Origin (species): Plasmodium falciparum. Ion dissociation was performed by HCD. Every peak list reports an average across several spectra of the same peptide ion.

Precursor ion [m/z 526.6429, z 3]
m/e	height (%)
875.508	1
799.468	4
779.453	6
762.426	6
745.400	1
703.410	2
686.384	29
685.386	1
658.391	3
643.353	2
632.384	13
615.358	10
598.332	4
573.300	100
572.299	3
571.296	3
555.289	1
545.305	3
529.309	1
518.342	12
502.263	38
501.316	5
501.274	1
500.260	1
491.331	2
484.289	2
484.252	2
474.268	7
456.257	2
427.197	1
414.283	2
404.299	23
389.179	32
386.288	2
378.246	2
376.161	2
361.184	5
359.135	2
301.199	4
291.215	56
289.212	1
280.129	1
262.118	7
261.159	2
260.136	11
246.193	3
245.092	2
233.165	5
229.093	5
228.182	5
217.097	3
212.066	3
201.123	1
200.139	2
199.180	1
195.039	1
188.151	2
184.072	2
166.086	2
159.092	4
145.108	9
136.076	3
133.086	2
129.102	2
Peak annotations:
- b(4), 573.300
- y(1), 291.215
- b(3), 502.263
- b(2), 389.179
- b(5), 686.384
- y(2), 404.299
- y(4), 632.384
- y(3), 518.342
- b(1), 260.136
- y(4)-NH3, 615.358
- tag ion, 145.108
- a(3), 474.268
- int. FN, 262.118
- y(5)-NH3, 762.426
- y(5), 779.453
- y(3)-NH3, 501.316
- int. NN, 229.093
- a(2), 361.184
- int. LF-CO, 233.165
- b(6), 799.468
- a(5), 658.391
- a(4), 545.305
- int. FNN, 376.161
- b(3)-H2O, 484.252
- y(2)-H2O, 386.288
- int. LF, 261.159
- b(4)-H2O, 555.289
- y(6)-NH3, 875.508
Possible identities:
- [+144.1021]-DEIAILFNNLK[+144.1021] (confidence 0.99)
Molecular formula: C67[13C]6H120N16[15N]2O20 | Explained intensity: 83%